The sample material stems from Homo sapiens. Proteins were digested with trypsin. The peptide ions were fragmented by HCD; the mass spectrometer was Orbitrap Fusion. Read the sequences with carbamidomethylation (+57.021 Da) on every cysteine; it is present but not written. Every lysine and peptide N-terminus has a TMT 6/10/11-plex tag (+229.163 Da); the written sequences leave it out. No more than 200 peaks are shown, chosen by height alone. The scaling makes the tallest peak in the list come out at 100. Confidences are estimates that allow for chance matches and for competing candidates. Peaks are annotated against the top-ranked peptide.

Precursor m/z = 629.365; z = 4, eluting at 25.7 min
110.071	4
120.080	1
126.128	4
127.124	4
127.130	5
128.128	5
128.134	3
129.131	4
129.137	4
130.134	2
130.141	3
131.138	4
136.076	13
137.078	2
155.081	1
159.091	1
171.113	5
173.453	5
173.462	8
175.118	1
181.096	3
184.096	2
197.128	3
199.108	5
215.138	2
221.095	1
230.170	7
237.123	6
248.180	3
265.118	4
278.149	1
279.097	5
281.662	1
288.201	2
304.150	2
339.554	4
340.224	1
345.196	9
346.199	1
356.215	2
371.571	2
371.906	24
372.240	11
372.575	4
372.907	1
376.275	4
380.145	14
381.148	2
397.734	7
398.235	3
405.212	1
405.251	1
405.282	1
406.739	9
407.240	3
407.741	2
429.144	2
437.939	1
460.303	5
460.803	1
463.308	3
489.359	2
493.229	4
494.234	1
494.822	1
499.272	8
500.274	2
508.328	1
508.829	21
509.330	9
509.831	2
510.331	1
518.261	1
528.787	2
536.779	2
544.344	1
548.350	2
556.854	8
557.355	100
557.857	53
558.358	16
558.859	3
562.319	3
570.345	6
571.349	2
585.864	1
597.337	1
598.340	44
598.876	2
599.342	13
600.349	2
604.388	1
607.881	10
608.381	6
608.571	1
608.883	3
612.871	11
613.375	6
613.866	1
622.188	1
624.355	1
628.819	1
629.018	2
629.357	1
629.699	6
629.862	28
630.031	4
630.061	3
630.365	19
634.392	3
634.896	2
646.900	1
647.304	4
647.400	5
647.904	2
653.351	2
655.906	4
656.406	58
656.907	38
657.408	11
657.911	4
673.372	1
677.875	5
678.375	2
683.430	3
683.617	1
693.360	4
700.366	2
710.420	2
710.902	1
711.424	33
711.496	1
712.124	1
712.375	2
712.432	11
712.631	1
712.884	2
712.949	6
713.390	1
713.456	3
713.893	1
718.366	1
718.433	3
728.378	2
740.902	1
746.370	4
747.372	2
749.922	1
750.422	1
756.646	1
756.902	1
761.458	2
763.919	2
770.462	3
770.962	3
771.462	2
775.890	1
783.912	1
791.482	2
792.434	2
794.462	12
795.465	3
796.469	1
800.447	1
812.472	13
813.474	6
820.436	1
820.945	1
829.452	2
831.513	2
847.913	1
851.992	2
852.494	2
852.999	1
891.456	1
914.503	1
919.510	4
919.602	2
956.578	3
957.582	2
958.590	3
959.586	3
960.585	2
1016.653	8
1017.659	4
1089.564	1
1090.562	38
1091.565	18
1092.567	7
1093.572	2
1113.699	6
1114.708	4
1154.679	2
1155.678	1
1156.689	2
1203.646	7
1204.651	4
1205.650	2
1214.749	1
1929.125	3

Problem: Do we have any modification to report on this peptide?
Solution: Nope.

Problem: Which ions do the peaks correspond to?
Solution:
- y1, 376.275
- y4, 919.602
- y4++, 460.303
- y5, 1016.653
- y5++, 508.829
- y5+++, 339.554
- y6, 1113.699
- y6++, 557.355
- y6+++, 371.906
- y7, 1214.749
- y7++, 607.881
- y8++, 656.406
- y8+++, 437.939
- y9++, 712.949
- y10++, 770.462
- y11++, 851.992
- b1, 345.196
- b3, 499.272
- b4, 598.340
- b5, 711.424
- b6, 812.472
- b8, 1090.562
- b9, 1203.646
- y6-H2O++, 548.350
- y7-H2O++, 598.876
- y8-H2O++, 647.400
- y10-H2O++, 761.458
- b6-H2O, 794.462
- a4, 570.345
- a5, 683.430
- internal PG, 155.081
- internal PT-CO, 171.113
- internal PT-H2O, 181.096
- internal IT-H2O, 197.128
- internal PT, 199.108
- internal IT, 215.138
- internal TY-CO, 237.123
- internal TY, 265.118
- internal YD, 279.097
- internal TYD, 380.145
- internal ITYD, 493.229
- imm(Y), 136.076
- tag ion, 230.170
- reporter ion, 126.128
- reporter ion, 127.124
- reporter ion, 127.130
- reporter ion, 128.128
- reporter ion, 128.134
- reporter ion, 129.131
- reporter ion, 129.137
- reporter ion, 130.134
- reporter ion, 130.141
- reporter ion, 131.138
- imm(Y) iso1, 137.078
- b1 iso1, 346.199
- y6+++ iso1, 372.240
- y6+++ iso2, 372.575
- y6+++ iso3, 372.907
- internal TYD iso1, 381.148
- y4++ iso1, 460.803
- internal ITYD iso1, 494.234
- b3 iso1, 500.274
- y5++ iso1, 509.330
- y5++ iso2, 509.831
- y5++ iso3, 510.331
- y6++ iso1, 557.857
- y6++ iso2, 558.358
- y6++ iso3, 558.859
- a4 iso1, 571.349
- b4 iso1, 599.342
- b4 iso2, 600.349
- y7++ iso1, 608.381
- y7++ iso2, 608.883
- y8-H2O++ iso1, 647.904
- y8++ iso1, 656.907
- y8++ iso2, 657.408
- y8++ iso3, 657.911
- y9++ iso1, 713.456
- y10++ iso1, 770.962
- y10++ iso2, 771.462
- b6-H2O iso1, 795.465
- b6-H2O iso2, 796.469
- b6 iso1, 813.474
- y11++ iso1, 852.494
- y11++ iso2, 852.999
- y5 iso1, 1017.659
- b8 iso1, 1091.565
- b8 iso2, 1092.567
- b8 iso3, 1093.572
- y6 iso1, 1114.708
- b9 iso1, 1204.651
- b9 iso2, 1205.650

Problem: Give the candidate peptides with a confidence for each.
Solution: DPGVITYDLPTPPGEKK
Assignment confidence: 99%
Also possible: n/a

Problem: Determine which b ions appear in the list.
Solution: b1, b3, b4, b5, b6, b8 and b9.

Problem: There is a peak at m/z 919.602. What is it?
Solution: m/z 919.602, ion y4, the last 4 residues (GEKK), charge 1+.

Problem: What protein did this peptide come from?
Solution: Valine--tRNA ligase (VARS1, P26640), residues 274 to 290.

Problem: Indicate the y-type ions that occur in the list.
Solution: y1, y4, y5, y6, y7, y8, y9, y10 and y11.